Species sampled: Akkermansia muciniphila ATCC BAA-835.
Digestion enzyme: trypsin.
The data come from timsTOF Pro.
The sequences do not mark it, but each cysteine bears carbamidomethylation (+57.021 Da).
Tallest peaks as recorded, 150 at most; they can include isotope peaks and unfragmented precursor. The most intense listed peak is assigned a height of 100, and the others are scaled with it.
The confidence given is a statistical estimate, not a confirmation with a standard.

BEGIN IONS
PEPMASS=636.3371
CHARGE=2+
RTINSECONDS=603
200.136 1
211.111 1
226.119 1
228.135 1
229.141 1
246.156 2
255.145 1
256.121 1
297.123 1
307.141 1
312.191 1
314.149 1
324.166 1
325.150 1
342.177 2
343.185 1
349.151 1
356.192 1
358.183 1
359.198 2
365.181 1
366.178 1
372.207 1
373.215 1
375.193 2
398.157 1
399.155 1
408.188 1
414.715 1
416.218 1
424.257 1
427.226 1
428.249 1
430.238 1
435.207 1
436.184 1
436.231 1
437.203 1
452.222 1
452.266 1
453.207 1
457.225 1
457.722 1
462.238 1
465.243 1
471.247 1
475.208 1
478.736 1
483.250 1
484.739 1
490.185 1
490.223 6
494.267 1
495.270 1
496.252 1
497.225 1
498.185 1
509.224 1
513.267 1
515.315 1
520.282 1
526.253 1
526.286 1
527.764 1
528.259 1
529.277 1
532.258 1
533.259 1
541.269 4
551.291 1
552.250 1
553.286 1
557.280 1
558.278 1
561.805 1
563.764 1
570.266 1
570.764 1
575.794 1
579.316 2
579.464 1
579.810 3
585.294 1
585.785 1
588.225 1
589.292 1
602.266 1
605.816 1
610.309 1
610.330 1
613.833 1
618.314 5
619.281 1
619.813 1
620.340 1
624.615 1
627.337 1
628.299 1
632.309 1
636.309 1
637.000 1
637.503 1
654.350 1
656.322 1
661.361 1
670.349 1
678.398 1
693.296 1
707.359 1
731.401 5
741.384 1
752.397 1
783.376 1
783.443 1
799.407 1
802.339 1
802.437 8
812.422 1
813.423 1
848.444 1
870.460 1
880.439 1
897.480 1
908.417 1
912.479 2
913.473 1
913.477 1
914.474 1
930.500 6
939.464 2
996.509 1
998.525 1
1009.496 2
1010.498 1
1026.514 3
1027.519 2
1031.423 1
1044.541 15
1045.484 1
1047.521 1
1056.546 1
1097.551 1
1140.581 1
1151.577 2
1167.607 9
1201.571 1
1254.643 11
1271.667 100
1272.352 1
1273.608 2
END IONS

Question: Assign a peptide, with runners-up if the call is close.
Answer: NLNQALKDEAR - 0.99

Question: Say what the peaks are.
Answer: y2 246.156, y3 375.193, y4 490.223, y5 618.314, y6 731.401, y7 802.437, y8 930.500, y9 1044.541, y10++ 579.316, b2 228.135, b3 342.177, b5 541.269, b6 654.350, b8 897.480, b9 1026.514, b10 1097.551, y8-H2O 912.479, y10-NH3 1140.581, b3-H2O 324.166, b3-NH3 325.150, b4-H2O 452.222, b4-NH3 453.207, b8-NH3 880.439, b9-NH3 1009.496, a2 200.136, a9 998.525, prec-H2O++ 627.337, prec 1271.667, internal LNQ 356.192, internal LNQA 427.226, internal ALKD 428.249, y8-H2O 13C 913.477, y8-H2O 13C2 914.474, b9-NH3 13C 1010.498, b9 13C 1027.519

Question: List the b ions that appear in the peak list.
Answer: b2, b3, b5, b6, b8, b9 and b10.

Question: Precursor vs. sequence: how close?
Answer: m/z calculated: 636.3388. Resulting error: -2.6 ppm.

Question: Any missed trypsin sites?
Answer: 1 in total, after K7.

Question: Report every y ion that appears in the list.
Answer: y2, y3, y4, y5, y6, y7, y8, y9 and y10.